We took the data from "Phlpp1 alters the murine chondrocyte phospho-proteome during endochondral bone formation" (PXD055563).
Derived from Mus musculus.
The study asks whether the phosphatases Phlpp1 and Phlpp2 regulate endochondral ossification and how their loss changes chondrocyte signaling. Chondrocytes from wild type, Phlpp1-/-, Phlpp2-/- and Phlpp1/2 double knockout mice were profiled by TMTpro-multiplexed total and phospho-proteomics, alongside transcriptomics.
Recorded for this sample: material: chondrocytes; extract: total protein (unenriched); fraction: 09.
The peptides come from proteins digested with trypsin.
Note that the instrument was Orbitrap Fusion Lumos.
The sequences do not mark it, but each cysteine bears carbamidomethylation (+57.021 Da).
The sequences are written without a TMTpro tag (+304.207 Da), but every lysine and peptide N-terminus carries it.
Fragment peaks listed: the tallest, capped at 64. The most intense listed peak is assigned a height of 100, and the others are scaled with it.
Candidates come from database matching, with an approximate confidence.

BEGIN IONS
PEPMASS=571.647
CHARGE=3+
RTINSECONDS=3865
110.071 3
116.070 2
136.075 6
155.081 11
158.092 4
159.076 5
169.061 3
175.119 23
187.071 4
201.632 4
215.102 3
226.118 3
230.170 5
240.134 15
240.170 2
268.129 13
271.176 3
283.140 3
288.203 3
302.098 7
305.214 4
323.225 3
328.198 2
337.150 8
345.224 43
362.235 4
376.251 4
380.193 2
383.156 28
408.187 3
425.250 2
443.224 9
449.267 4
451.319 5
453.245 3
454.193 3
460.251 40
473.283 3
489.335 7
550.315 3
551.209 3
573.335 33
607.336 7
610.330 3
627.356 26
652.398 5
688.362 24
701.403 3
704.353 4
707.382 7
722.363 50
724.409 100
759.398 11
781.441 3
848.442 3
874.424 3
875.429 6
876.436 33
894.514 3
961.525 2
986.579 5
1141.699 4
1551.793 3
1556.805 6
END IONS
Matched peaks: y1 +R 175.119 | y2 +L 288.203 | y3 +G 345.224 | y4 +Q 473.283 | y6 +GP 627.356 | y7 +P 724.409 | y9 +GL 894.514 | b1 +G 362.235 | b2 +S 449.267 | b3 +T 550.315 | b4 +G 607.336 | b5 +D 722.363 | b7 +PG 876.436 | y1-NH3 158.092 | y2-NH3 271.176 | y3-NH3 328.198 | y6-NH3 610.330 | y7-NH3 707.382 | b5-H2O 704.353 | a7 848.442 | int. PG 155.081 | int. TG 159.076 | int. PQ 226.118 | int. GPQ 283.140 | int. PGPQ 380.193 | whole tag 305.214
First choice: GSTGDPGLPGPQGLR
How sure: very high
Molecular formula: C67[13C]7H122N20[15N]2O24
Matched intensity: 55%
Order not fixed by the main ion series: G10-P11